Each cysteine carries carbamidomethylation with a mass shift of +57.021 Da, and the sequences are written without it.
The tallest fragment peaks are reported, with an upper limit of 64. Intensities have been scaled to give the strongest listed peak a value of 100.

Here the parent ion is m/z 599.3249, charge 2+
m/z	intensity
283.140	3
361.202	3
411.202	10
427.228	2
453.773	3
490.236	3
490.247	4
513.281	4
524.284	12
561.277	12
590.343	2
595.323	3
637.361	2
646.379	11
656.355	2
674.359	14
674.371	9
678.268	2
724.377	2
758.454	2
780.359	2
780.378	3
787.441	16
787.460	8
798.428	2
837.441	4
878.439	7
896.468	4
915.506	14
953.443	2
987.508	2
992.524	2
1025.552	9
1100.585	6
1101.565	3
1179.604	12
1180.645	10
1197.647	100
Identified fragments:
283.140  b3
361.202  y2
411.202  b4
427.228  int. GQQI
490.236  y3
513.281  y8-H2O^2
524.284  b5
561.277  y4
637.361  b6
656.355  y5-H2O
674.359  y5
787.441  y6
837.441  b8
915.506  y7
1025.552  y8-H2O
1100.585  y9
Interpretation: PGQQIIAEWR, probability 99%
PTMs: none; Calculated mass: 1196.6302 Da; Mass error: +4.2 ppm; Cleavages seen: 7 of 9; Order not shown by the fragments: G2-Q3, W9-R10

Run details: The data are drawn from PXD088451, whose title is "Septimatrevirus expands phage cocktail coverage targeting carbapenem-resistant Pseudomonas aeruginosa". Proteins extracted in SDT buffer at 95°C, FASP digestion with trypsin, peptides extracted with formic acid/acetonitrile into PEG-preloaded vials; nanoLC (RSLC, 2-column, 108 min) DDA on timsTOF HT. Protease used: trypsin. These spectra were measured on timsTOF HT.